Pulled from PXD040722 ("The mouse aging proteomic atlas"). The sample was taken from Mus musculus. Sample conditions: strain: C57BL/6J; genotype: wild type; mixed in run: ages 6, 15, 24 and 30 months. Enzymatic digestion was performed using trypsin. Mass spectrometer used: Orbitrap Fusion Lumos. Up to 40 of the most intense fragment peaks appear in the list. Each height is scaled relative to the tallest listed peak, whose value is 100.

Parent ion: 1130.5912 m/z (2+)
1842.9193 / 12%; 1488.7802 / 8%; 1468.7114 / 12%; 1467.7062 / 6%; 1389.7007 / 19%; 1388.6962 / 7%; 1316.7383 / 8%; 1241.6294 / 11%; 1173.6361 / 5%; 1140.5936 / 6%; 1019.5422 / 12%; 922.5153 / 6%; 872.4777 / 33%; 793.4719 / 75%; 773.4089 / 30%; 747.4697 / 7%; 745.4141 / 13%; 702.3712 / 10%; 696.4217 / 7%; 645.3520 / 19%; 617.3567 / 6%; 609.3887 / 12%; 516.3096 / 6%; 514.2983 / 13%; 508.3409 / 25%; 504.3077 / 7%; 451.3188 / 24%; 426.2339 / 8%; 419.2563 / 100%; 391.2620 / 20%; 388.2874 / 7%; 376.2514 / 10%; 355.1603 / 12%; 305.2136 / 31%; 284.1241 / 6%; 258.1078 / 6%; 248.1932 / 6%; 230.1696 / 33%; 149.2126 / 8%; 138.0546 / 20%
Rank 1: [+304.2071]-NPEGAVFTW[+31.9898]EPSTGK[+304.2071]
Confidence: 90%
Mods: a TMTpro tag on the N-terminus, dioxidation on W9 and a TMTpro tag on K15
Calculated mass: 2259.1669 Da
Cleavages seen: 14 of 14
Peak identities: int EGA = 258.1078; int PEG = 284.1241; tag ion = 305.2136; int PEGA = 355.1603; a1 = 391.2620; b1 = 419.2563; y1 = 451.3188; y2 = 508.3409; b2 = 516.3096; y3 = 609.3887; a3 = 617.3567; b3 = 645.3520; y4 = 696.4217; b4 = 702.3712; a5 = 745.4141; b5 = 773.4089; y5 = 793.4719; b6 = 872.4777; y6 = 922.5153; b7 = 1019.5422; y7 = 1140.5936; y8 = 1241.6294; y9 = 1388.6962; b10 = 1467.7062